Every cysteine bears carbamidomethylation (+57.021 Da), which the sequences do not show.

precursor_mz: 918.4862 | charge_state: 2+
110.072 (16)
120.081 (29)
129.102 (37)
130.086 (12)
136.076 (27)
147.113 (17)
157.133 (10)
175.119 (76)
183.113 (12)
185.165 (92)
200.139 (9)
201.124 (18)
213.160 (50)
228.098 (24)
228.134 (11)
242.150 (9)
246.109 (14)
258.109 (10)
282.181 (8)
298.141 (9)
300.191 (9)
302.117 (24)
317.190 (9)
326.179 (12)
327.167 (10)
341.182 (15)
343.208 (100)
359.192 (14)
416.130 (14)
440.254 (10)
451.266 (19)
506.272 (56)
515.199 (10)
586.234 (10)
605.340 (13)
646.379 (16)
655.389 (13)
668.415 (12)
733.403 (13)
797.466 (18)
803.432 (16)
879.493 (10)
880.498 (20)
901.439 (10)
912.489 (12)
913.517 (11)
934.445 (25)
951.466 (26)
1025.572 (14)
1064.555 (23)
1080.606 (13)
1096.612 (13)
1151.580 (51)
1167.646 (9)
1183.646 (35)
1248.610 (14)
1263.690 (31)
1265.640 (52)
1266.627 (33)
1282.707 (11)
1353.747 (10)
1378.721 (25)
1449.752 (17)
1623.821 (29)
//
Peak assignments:
m/z 343.21: y(3)
m/z 185.17: a(2)
m/z 175.12: y(1)
m/z 506.27: y(4)
m/z 1265.64: y(10)
m/z 1151.58: y(9)
m/z 213.16: b(2)
m/z 1623.82: y(14)
m/z 136.08: immonium Y
m/z 951.47: y(7)
m/z 934.45: y(7)-NH3
m/z 1378.72: y(11)
m/z 228.10: internal SSA-H2O
m/z 1064.56: y(8)
m/z 201.12: internal LS
m/z 1449.75: y(12)
m/z 1248.61: y(10)-NH3
m/z 246.11: internal SSA
m/z 359.19: internal LSSA
m/z 605.34: y(5)
m/z 733.40: y(6)
m/z 183.11: internal LS-H2O
m/z 326.18: y(3)-NH3
m/z 228.13: internal LN
m/z 440.25: b(5)-H2O
m/z 200.14: internal LN-CO
m/z 300.19: b(3)
m/z 282.18: b(3)-H2O
Match: VLSSALNSLW[+31.9898]QVYPAR
Confidence in the match: good
Chemical formula: C83H130N22O25; Monoisotopic mass: 1834.9577 Da; Explained intensity: 59%; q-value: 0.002; Neutral mass: 1834.958 Da

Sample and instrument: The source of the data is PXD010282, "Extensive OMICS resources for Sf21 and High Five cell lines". Species in the dataset: Spodoptera frugiperda and Trichoplusia ni. Conditions of this sample: strain: Sf21; material: cells; extract: tryptic peptides, high pH reversed-phase prefractionated; method: MaxQuant Andromeda peak list, HCD FTMS. For digestion, trypsin was used. Fragment m/z values are singly charged equivalents where a charge could be assigned, and as recorded otherwise.